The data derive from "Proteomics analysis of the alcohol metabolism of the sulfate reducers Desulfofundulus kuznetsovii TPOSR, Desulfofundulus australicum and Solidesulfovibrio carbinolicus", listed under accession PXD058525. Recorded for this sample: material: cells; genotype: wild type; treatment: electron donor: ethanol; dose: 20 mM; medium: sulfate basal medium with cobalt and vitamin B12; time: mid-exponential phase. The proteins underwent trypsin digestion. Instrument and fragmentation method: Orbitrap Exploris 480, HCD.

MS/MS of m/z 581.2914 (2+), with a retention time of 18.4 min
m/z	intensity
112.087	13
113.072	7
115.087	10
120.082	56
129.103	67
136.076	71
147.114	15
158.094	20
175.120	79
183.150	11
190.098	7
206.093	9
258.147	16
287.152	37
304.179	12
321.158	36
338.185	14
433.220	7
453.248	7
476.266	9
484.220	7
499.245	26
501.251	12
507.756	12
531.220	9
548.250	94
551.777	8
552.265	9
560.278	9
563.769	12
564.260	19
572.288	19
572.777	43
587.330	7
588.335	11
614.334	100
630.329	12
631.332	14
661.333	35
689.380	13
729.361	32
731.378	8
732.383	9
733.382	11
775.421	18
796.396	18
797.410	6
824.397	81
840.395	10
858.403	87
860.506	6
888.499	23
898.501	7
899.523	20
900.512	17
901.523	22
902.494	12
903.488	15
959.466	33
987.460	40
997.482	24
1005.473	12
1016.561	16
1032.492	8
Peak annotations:
  112.087 imm R-NH3
  120.082 imm F
  136.076 imm Y
  158.094 y1-NH3
  175.120 y1
  287.152 b2-NH3
  304.179 b2
  321.158 y2-NH3
  338.185 y2
  433.220 b3
  484.220 y3-NH3
  499.245 y7-NH3^2+
  501.251 y3
  507.756 y7^2+
  531.220 b4-NH3
  548.250 b4
  572.288 prec-H2O^2+
  572.777 prec-NH3^2+
  614.334 y4
  661.333 b5
  729.361 y5
  824.397 b6
  840.395 y6-H2O
  858.403 y6
  959.466 a7
  987.460 b7
  997.482 y7-NH3
Best match: FREDLYYR
Reliability: high, 99%
Other contenders: none found
PTMs: none
Calculated mass: 1160.5615 Da